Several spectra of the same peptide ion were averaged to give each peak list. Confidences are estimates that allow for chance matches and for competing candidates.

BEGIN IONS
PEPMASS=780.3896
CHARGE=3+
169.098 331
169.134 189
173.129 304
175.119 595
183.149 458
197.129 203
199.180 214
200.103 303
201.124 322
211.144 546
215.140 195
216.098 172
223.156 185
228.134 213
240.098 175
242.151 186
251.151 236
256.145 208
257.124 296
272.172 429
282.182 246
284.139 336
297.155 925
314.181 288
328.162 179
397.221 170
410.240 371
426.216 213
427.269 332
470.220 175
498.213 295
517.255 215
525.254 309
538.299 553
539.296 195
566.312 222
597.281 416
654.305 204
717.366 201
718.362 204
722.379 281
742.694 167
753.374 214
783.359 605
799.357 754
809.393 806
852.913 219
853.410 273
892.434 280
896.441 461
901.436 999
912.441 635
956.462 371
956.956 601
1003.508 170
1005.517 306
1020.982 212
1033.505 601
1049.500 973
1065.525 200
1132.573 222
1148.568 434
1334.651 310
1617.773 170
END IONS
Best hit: LPAQQPSPWWVHLW(ox)VC(cam)YR
Confidence: 0.55
Alternative assignments: LPAQQPSPWWVH(ox)LWVC(cam)YR, 0.20; LPAQQPSPWW(ox)VHLWVC(cam)YR, 0.20
Organism: Escherichia coli
Annotated peaks for the leading candidate:
m/z 175.12: y1
m/z 498.21: y3
m/z 597.28: y4
m/z 799.36: y5
m/z 912.44: y6
m/z 1049.50: y7
m/z 525.25: y7++
m/z 1148.57: y8
m/z 1334.65: y9
m/z 1617.77: y11
m/z 809.39: y11++
m/z 852.91: y12++
m/z 901.44: y13++
m/z 742.69: y17+++
m/z 211.14: b2
m/z 282.18: b3
m/z 410.24: b4
m/z 538.30: b5
m/z 722.38: b7
m/z 1005.52: b9
m/z 892.43: y13-H2O++
m/z 956.46: y14-H2O++
m/z 956.96: y14-NH3++
m/z 1020.98: y15-NH3++
m/z 183.15: a2
m/z 169.10: int PA
m/z 200.10: int AQ
m/z 223.16: int HL-CO
m/z 251.15: int HL
m/z 256.15: int PW-CO
m/z 257.12: int QQ
m/z 284.14: int PW
m/z 297.16: int PAQ
m/z 328.16: int AQQ
m/z 470.22: int PWW
m/z 654.31: int PSPWW
m/z 753.37: int PSPWWV
m/z 539.30: b5 isotope
m/z 853.41: y12++ isotope

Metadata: The sample was taken from Escherichia coli. These are HCD spectra.